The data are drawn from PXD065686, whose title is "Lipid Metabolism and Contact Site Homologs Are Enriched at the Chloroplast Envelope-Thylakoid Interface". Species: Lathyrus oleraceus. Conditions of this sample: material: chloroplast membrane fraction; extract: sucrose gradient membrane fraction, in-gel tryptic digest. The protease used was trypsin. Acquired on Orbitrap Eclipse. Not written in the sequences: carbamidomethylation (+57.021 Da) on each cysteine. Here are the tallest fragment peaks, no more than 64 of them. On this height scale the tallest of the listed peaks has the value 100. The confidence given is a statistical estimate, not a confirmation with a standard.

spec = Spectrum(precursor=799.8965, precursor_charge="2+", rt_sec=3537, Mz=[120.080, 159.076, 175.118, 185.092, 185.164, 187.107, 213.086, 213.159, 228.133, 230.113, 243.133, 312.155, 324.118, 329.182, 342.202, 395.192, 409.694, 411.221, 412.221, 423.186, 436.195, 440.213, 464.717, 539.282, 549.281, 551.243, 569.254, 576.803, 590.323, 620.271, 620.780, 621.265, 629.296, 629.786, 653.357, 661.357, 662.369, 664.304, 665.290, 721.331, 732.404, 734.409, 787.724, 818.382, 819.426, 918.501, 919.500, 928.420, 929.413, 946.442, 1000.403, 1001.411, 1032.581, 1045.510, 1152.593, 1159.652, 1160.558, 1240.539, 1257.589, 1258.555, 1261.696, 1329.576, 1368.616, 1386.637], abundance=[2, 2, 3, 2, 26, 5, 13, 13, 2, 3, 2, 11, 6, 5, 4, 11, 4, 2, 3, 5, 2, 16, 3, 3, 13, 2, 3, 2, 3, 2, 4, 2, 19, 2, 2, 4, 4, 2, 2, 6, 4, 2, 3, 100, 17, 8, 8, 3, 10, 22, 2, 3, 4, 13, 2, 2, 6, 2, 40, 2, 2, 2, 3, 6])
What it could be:
* VIEPDVQPGDLCTR 0.99
Calculated mass: 1597.7770 Da
Share of listed intensity explained: 71%
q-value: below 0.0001
Source protein: SLH domain-containing protein (KIW84_012805, A0A9D5BIE7)
Order not shown by the fragments: V1-I2, P4-D5, C12-T13
Labelled peaks:
175.118  y1
185.092  int. PD-CO
185.164  a2
213.086  int. PD
213.159  b2
228.133  int. VQ
243.133  int. IE
312.155  int. PDV
342.202  b3
409.694  y7²⁺
436.195  y3
440.213  int. PDVQ
464.717  y8-H2O²⁺
549.281  y4
620.780  y11-NH3²⁺
629.296  y11²⁺
653.357  b6
664.304  y5
721.331  y6
818.382  y7
928.420  y8-H2O
929.413  y8-NH3
946.442  y8
1045.510  y9
1257.589  y11
1368.616  y12-H2O
1386.637  y12